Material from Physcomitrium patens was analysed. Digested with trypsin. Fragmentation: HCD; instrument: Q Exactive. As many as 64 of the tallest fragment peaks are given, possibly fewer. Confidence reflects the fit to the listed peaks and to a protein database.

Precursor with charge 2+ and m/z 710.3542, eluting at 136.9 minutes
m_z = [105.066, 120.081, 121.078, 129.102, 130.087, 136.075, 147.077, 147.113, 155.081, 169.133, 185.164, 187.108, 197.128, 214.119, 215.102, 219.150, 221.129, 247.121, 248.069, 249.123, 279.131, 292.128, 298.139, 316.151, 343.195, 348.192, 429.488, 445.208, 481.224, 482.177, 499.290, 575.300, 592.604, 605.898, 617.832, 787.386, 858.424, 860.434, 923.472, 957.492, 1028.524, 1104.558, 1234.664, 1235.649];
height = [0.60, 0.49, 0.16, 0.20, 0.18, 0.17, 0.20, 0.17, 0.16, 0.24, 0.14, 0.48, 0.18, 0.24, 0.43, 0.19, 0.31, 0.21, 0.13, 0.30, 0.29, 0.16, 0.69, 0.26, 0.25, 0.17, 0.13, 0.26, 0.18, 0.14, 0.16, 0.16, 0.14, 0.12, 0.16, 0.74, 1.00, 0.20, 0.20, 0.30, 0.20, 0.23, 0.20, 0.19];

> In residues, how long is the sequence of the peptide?
It has 13 residues.

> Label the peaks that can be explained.
y8 at 858.42, y7 at 787.39, b3-H2O at 298.14, F immonium at 120.08, a2 at 187.11, b2 at 215.10, internal-TF-CO at 221.13, y9 at 957.49, internal-TF at 249.12, b3 at 316.15, b4-H2O at 445.21, y10 at 1104.56, y1-H2O at 129.10, y1-NH3 at 130.09, y1 at 147.11, internal-VTF at 348.19, y5 at 575.30

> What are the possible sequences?
DVTFVAPDGEEIK
Assignment confidence: 0.99